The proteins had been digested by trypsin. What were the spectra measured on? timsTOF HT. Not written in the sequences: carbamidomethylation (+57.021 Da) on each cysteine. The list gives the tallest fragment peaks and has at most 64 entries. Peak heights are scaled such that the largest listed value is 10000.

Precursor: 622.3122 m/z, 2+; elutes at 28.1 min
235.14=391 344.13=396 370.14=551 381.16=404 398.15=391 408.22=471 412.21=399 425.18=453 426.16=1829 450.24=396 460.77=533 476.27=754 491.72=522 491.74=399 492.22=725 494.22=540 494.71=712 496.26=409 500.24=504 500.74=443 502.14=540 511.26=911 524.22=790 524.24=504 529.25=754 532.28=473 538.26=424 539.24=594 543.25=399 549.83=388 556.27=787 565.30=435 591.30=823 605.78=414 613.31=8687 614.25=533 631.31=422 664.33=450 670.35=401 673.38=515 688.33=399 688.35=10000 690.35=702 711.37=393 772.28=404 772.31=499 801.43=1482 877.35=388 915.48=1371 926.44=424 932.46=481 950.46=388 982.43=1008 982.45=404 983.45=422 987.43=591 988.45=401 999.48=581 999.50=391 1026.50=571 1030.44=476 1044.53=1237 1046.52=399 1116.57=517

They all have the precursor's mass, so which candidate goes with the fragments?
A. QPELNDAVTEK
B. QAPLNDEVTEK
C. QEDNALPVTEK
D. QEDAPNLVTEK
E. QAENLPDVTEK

Candidate E, QAENLPDVTEK. Match counts for b and y ions: 1 for A, 2 for B, 1 for C, 1 for D and 7 for E.

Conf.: 99%
Labelled peaks:
y4	476.27
y5	591.30
y6	688.35
y7	801.43
y8	915.48
y9	1044.53
b5	556.27
y9-H2O	1026.50
b4-H2O	425.18
b4-NH3	426.16
b5-H2O	538.26
b5-NH3	539.24
b9-H2O	950.46
prec-H2O²⁺	613.31